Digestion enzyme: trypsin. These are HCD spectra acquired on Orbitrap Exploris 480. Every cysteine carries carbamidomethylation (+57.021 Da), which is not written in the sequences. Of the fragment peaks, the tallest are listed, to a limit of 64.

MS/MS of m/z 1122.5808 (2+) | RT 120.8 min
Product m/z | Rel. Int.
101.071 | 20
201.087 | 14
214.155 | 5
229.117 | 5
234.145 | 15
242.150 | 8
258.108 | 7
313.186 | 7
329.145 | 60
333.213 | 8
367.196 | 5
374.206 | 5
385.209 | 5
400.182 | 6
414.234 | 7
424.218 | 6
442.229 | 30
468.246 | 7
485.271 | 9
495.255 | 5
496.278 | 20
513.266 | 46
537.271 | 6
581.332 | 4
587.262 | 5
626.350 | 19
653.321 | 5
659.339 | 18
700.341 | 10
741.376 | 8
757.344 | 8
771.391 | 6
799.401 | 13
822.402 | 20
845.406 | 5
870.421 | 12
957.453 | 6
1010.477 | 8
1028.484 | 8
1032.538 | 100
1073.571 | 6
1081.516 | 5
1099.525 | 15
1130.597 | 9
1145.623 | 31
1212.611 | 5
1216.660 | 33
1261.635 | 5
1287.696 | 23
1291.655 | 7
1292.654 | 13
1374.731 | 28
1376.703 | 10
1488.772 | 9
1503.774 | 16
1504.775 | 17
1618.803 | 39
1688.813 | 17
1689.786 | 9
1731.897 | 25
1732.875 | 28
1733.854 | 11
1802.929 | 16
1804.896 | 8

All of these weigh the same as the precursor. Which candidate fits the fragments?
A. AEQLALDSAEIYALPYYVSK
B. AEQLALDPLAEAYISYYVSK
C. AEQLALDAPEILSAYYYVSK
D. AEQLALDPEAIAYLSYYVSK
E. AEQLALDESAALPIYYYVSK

E, which is AEQLALDESAALPIYYYVSK.

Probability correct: 99%
What each peak is:
101.07: immonium Q
201.09: b2
214.16: int QL-CO
234.15: y2
242.15: int QL
258.11: int EQ
313.19: int QLA
329.15: b3
333.21: y3
374.21: int PIY
414.23: a4
424.22: b4-H2O
442.23: b4
485.27: a5
495.26: b5-H2O
496.28: y4
513.27: b5
537.27: int PIYY
626.35: b6
659.34: y5
741.38: b7
799.40: int PIYYYV
822.40: y6
870.42: b8
957.45: b9
1010.48: b10-H2O
1028.48: b10
1032.54: y8
1081.52: b11-H2O
1099.53: b11
1145.62: y9
1212.61: b12
1216.66: y10
1287.70: y11
1291.66: b13-H2O
1374.73: y12
1503.77: y13
1504.78: y13 iso1
1618.80: y14
1731.90: y15
1802.93: y16
Probable co-eluting peptide: DLINTPTNDMGPNQLEAVFR (2+), giving b2 229.12, y9 1073.57, y10 1130.60, y11 1261.64, y15 1688.81